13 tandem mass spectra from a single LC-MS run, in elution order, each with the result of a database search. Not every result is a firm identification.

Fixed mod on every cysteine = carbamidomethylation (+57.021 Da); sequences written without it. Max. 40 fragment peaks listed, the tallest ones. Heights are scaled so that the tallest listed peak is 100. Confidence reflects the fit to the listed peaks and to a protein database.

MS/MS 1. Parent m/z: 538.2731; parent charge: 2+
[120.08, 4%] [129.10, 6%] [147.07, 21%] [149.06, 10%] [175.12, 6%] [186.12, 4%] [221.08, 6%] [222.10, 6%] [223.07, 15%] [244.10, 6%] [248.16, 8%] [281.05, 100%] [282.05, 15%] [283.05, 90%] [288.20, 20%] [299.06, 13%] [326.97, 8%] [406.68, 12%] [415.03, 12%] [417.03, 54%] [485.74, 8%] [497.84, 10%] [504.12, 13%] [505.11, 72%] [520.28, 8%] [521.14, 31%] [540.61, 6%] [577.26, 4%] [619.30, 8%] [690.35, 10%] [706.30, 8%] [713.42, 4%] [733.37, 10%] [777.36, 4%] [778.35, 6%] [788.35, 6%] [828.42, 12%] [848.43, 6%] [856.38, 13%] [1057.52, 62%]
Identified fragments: 175.12 [y1 +R] | 288.20 [y2 +L] | 619.30 [y5 +DTD] | 690.35 [y6 +A] | 788.35 [b7]
Possible identities:
- EQKADTDLR - 0.50
Observed mass: 1074.532 Da

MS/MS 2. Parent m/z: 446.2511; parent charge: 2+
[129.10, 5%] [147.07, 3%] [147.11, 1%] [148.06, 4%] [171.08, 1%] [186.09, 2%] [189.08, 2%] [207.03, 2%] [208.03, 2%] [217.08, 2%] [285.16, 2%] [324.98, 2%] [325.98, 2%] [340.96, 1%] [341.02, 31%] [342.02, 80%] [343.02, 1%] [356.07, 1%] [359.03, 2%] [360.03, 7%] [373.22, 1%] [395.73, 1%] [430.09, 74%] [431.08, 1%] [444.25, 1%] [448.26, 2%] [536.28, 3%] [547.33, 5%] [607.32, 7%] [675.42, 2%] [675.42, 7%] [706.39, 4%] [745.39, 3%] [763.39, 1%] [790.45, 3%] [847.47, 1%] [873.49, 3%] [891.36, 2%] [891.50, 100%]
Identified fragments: 147.11 [y1 +K] | 448.26 [y4 +MGI] | 547.33 [y5 +V] | 675.42 [y6 +K] | 790.45 [y7 +D] | 395.73 [y7(2+)] | 217.08 [b2 +TD] | 444.25 [b4 +KV] | 745.39 [b7 +MGI] | 129.10 [y1-H2O] | 891.50 [prec]
Possible identities:
- TDKVMGIK - 0.90
Theoretical neutral mass: 890.4895 Da; Observed mass: 890.488 Da

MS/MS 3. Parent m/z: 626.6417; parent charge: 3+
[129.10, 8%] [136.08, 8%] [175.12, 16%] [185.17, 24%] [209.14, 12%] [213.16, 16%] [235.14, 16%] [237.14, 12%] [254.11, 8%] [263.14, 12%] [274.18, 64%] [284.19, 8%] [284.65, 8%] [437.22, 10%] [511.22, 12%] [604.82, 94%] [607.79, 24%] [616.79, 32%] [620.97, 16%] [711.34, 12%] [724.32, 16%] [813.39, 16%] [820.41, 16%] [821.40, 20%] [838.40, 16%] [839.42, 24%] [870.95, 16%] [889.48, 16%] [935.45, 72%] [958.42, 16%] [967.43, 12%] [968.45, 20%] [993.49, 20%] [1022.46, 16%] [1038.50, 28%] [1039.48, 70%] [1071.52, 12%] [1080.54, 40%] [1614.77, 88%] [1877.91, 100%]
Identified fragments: 175.12 [y1 +R] | 274.18 [y2 +V] | 821.40 [y14(2+)] | 870.95 [y15(2+) +V] | 237.14 [b2 +HV] | 437.22 [b4 +EA] | 1080.54 [b10] | 209.14 [a2] | 620.97 [prec-NH3(3+)] | 136.08 [Y immonium]
Possible identities:
- HVEANSNVKTYMTEVR - 0.50
Observed mass: 1876.903 Da

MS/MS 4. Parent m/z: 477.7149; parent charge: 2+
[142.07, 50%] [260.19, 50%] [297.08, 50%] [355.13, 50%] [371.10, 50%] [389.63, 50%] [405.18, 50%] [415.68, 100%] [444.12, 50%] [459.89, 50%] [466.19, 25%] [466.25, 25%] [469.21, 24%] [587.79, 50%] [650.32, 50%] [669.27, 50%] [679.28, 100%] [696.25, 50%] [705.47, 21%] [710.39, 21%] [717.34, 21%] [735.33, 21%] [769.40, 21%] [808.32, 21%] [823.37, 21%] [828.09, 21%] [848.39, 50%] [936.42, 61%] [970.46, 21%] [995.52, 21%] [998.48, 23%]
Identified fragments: -
Possible identities: unknown
Observed mass: 953.415 Da

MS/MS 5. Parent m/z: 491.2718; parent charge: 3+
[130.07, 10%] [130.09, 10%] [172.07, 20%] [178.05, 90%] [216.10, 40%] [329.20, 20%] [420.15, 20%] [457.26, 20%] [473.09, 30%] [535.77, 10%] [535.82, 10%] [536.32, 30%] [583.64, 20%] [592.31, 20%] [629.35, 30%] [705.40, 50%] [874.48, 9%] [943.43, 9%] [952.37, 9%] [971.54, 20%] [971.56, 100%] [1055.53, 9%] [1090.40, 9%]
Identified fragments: 971.56 [y8] | 535.82 [y9(2+) +V] | 216.10 [b2 +TN]
Possible identities:
- TNWVPSNIKEKR - 0.80
Observed mass: 1470.794 Da

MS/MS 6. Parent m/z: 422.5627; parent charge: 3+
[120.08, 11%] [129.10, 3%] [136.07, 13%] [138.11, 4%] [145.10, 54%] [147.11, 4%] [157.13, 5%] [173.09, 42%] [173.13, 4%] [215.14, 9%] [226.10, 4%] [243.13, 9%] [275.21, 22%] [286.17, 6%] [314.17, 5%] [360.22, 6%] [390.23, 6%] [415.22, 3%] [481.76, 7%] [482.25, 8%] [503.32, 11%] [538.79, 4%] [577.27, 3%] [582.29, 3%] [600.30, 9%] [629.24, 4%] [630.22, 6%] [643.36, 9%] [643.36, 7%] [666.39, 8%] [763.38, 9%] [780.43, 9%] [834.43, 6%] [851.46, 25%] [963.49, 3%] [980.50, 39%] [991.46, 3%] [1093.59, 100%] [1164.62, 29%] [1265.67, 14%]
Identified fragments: -
Possible identities: unidentified
Observed mass: 1264.666 Da

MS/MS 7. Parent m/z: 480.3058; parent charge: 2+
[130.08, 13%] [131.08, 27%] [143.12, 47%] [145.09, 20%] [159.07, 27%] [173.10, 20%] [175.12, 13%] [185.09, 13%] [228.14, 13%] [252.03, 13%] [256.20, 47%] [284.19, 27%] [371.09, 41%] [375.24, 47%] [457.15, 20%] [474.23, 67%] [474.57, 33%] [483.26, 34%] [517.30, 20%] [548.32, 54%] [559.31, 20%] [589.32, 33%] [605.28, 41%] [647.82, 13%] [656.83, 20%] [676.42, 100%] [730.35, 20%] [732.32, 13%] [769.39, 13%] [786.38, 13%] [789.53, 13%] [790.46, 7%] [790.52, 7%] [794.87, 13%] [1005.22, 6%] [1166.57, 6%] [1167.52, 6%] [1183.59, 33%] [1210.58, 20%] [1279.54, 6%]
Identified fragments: -
Possible identities: unknown
Observed mass: 958.597 Da

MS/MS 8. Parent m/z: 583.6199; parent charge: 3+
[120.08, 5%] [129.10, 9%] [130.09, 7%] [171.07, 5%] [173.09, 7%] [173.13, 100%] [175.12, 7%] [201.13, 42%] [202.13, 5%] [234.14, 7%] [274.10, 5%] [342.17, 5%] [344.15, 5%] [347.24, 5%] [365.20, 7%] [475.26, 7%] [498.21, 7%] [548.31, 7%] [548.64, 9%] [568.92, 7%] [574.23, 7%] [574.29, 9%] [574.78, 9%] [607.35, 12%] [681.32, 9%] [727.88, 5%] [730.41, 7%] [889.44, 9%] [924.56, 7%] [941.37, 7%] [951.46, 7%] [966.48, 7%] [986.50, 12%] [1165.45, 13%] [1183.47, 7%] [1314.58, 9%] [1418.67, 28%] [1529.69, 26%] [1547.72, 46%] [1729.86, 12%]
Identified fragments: -
Possible identities: no peptide assigned
Observed mass: 1747.838 Da

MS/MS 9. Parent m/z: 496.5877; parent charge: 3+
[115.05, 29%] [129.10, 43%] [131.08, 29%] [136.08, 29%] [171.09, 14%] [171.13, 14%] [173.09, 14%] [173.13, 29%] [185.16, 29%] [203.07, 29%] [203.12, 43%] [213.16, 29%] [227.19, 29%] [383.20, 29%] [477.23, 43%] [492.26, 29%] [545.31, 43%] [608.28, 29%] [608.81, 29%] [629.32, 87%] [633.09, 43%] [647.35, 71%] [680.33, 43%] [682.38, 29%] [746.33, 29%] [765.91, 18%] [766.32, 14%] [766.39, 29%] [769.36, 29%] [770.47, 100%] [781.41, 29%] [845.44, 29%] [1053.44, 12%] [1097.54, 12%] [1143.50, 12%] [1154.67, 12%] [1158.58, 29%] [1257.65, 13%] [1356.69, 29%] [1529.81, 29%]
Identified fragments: 781.41 [y6] | 1158.58 [y9 +DYV] | 1257.65 [y10 +V] | 629.32 [y10(2+)] | 1356.69 [y11 +V] | 608.28 [b5] | 203.12 [a2]
Possible identities:
- MVVDYVVDYEKK - 0.50
Observed mass: 1486.741 Da

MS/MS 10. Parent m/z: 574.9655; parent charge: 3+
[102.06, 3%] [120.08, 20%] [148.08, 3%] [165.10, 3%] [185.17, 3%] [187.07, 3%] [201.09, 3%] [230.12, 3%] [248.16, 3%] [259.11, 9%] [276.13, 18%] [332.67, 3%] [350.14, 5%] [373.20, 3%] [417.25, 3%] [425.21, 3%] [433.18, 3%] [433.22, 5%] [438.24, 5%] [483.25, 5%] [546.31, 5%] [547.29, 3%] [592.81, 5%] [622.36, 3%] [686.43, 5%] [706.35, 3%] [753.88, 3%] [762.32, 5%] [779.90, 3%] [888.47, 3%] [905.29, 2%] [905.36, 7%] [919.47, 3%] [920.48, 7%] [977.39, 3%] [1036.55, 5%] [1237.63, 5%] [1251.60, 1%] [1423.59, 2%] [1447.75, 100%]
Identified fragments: 686.43 [y5] | 1237.63 [y10] | 1447.75 [y12 +PL] | 483.25 [y12(3+)] | 276.13 [b2 +FQ] | 779.90 [y13-NH3(2+)] | 259.11 [b2-NH3] | 350.14 [int(DAY)] | 120.08 [F immonium]
Possible identities:
- FQPLSDAYDLELRR - 0.45
Observed mass: 1721.875 Da

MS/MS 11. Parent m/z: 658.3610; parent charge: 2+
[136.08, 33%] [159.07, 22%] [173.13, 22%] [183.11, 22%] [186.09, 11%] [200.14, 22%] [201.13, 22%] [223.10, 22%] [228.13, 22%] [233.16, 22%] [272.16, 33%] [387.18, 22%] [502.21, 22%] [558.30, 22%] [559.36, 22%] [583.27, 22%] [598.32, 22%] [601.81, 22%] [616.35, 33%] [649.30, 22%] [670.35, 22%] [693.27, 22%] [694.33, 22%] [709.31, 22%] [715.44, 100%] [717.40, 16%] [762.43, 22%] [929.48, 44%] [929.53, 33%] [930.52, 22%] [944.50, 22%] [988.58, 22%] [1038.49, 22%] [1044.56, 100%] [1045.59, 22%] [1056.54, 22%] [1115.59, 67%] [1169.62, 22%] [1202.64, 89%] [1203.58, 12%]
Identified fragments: -
Possible identities: unassigned
Observed mass: 1314.707 Da

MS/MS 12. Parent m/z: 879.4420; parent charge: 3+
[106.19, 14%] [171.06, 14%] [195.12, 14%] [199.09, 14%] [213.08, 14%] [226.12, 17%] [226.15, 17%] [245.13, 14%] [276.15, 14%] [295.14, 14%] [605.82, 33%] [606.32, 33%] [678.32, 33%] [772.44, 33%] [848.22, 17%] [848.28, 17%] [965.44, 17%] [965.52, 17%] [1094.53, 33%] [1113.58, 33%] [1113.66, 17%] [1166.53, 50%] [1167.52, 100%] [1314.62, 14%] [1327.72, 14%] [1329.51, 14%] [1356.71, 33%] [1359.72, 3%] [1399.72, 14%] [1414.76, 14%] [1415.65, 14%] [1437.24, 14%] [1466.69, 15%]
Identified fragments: -
Possible identities: no confident match
Observed mass: 2635.304 Da

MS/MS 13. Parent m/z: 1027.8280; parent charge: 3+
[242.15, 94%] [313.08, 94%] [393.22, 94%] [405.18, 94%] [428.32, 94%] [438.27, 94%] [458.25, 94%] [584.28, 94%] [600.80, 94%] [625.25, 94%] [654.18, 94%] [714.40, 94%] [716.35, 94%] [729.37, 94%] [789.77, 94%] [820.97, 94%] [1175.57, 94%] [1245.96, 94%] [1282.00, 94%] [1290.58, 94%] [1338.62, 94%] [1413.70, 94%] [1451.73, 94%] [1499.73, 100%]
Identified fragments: -
Possible identities: none found
Observed mass: 3080.462 Da

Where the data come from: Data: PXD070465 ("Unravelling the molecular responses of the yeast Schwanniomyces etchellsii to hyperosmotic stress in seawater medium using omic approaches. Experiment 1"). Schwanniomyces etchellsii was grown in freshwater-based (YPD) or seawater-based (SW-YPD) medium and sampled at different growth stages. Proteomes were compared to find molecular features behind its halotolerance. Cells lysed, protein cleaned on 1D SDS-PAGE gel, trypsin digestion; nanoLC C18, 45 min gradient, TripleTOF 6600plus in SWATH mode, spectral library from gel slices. Experimental condition: organism: Schwanniomyces etchellsii; strain: CECT 11406; material: yeast cells. The peptides come from proteins digested with trypsin. Which instrument? TripleTOF 6600+.